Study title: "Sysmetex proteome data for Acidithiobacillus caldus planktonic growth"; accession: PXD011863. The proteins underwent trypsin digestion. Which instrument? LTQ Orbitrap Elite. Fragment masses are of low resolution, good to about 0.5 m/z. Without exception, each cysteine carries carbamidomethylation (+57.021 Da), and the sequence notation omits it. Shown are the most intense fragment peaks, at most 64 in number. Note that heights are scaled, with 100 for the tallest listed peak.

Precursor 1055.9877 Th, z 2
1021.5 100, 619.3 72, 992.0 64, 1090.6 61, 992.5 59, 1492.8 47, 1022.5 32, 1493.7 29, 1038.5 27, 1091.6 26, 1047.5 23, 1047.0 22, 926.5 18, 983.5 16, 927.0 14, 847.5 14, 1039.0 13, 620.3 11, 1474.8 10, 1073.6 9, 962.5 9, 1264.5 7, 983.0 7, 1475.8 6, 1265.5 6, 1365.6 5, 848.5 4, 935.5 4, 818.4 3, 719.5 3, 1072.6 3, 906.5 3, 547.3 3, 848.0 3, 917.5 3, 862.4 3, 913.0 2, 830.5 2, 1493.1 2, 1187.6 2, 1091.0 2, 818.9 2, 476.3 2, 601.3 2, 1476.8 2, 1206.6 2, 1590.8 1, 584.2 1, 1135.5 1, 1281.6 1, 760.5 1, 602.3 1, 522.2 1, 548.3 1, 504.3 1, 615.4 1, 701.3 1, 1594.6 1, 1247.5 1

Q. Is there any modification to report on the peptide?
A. No, nothing to report.

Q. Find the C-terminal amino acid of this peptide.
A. Residue: lysine (K).

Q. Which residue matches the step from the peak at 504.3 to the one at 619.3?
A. Measured gap 115.0 versus residue mass 115.0: a match to aspartate (D).

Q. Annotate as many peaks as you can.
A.
y6: 760.5
y7: 847.5
y9: 1090.6
y13: 1492.8
y15^2+: 848.0
b4: 504.3
b5: 619.3
b8: 906.5
b9: 1021.5
b10: 1135.5
b11: 1264.5
b14^2+: 818.4
b16^2+: 926.5
b17^2+: 983.0
y7-NH3: 830.5
y9-H2O: 1072.6
y9-NH3: 1073.6
y10-H2O: 1187.6
y13-H2O: 1474.8
b5-H2O: 601.3
prec-H2O^2+: 1047.0
b5 isotope: 620.3
b9 isotope: 1022.5
b11 isotope: 1265.5

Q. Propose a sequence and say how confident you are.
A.
  MRESDSTVDNESQRSELK: 0.99

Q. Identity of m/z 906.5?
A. Assignment for m/z 906.5: b8, i.e. the first 8 residues (MRESDSTV), charge 1+.

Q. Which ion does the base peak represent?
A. The peak at m/z 1021.5 is b9: the first 9 residues (MRESDSTVD), charge 1+.